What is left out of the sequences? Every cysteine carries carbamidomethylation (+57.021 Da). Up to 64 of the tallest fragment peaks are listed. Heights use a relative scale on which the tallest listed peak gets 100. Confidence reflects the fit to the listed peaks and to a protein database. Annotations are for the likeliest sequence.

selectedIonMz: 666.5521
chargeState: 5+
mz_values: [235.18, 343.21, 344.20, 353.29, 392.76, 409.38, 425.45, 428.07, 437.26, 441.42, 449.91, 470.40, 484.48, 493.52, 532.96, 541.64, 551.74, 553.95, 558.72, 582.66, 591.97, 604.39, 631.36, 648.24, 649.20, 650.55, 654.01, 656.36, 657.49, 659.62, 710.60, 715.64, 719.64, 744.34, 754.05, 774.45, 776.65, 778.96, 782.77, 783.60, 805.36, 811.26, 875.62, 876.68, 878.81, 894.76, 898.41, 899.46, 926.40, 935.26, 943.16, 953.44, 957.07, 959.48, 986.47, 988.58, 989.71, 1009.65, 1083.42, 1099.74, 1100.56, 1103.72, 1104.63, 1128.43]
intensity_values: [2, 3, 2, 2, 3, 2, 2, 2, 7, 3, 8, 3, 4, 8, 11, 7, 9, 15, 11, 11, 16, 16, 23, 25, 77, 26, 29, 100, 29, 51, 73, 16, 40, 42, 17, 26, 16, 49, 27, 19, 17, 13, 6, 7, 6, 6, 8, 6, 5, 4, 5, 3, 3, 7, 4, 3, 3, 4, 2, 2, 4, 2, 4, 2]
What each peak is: no assignments
First choice: no confident match

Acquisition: Taxon: Arabidopsis thaliana. Protein cleavage by trypsin. Source instrument: LTQ Orbitrap Velos. Low-resolution MS/MS; allow 0.5 m/z on fragment masses.